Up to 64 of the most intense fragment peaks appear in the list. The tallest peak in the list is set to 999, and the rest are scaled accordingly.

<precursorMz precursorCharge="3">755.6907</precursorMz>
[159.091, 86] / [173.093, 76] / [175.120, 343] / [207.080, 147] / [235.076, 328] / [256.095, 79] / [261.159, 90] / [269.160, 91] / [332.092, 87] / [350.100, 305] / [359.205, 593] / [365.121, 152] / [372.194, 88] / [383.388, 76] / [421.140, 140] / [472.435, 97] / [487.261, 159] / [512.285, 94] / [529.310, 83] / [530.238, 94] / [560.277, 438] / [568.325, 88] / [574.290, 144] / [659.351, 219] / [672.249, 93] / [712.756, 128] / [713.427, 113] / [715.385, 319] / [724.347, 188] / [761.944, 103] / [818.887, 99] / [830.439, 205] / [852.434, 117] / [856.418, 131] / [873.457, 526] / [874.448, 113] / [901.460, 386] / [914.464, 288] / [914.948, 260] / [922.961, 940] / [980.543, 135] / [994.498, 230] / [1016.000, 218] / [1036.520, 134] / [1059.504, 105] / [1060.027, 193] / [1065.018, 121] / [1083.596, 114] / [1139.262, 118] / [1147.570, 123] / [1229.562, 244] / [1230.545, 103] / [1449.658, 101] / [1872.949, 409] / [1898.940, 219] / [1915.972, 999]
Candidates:
- M[Oxidation]SDAPLREPSEYGTGK[Carbamyl]QPSR, 90%
Modifications: oxidation on M1 and carbamylation on K16; Calculated monoisotopic mass: 2264.0492 Da; Matched intensity: 54%; Bonds covered: 11 of 19; Measured neutral mass: 2264.050 Da; Residues the ladder does not order: L6-E11, G13-T14, G15-K16, P18-S19
Peak identities: [(175.120, "y1"), (207.080, "a2"), (235.076, "b2"), (332.092, "b3-H2O"), (350.100, "b3"), (359.205, "y3"), (421.140, "b4"), (487.261, "y4"), (715.385, "y6"), (856.418, "y8-NH3"), (873.457, "y8"), (874.448, "y15++"), (914.464, "y16-NH3++"), (922.961, "y16++"), (1016.000, "y18++"), (1036.520, "y9"), (1059.504, "y19++"), (1229.562, "b11"), (1898.940, "y17-NH3"), (1915.972, "y17")]

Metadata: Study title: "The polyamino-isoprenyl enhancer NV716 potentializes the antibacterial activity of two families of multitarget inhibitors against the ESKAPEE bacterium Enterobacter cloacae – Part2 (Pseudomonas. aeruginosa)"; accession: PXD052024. Biological source: Pseudomonas aeruginosa BWHPSA046. Recorded for this sample: strain: PAO1; material: total cell lysate; extract: streptavidin enrichment of desthiobiotin-clicked proteins. The digestion used trypsin. Measurements were performed with Q Exactive Plus as the instrument. Processing: isotope clusters collapsed and converted to charge 1; other peaks left as measured.